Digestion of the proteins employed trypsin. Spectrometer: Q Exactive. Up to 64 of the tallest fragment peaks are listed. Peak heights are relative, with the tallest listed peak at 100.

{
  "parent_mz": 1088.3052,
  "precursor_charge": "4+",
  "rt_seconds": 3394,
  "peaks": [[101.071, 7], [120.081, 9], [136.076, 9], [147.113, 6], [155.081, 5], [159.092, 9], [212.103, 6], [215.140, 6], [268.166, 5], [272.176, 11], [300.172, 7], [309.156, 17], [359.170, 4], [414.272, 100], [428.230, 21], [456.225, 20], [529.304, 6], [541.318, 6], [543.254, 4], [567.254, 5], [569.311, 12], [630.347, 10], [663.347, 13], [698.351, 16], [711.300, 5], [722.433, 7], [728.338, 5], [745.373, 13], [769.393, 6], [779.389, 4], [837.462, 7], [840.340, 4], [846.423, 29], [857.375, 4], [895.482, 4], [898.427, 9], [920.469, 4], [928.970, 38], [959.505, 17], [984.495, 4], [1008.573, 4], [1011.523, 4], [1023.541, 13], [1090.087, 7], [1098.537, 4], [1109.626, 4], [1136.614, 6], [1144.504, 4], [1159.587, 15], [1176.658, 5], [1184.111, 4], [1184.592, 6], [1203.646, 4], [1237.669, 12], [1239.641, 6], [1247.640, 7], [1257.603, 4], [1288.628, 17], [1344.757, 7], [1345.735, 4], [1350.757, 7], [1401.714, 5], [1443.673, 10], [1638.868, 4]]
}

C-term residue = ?
Lysine, K.

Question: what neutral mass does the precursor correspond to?
The value is 4349.192 Da, the product of (m/z − 1.00728) and 4.

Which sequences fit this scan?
{"WLQDNAEC(+71.04)IITLWDGRPIAVQPPNFIEAEITDTDPGLK": "99%"}

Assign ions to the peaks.
147.113,y1
414.272,y4
529.304,y5
630.347,y6
745.373,y7
846.423,y8
959.505,y9
1159.587,y11
1288.628,y12
1401.714,y13
928.970,y17 2+
300.172,b2
428.230,b3
543.254,b4
728.338,b6
857.375,b7
1144.504,b9
1257.603,b10
1247.640,b21 2+
272.176,a2
155.081,int PG
212.103,int PN
215.140,int IT
268.166,int PGL
309.156,int PPN
359.170,int PNF
456.225,int PPNF
569.311,int PPNFI
698.351,int PPNFIE
101.071,imm Q
120.081,imm F
159.092,imm W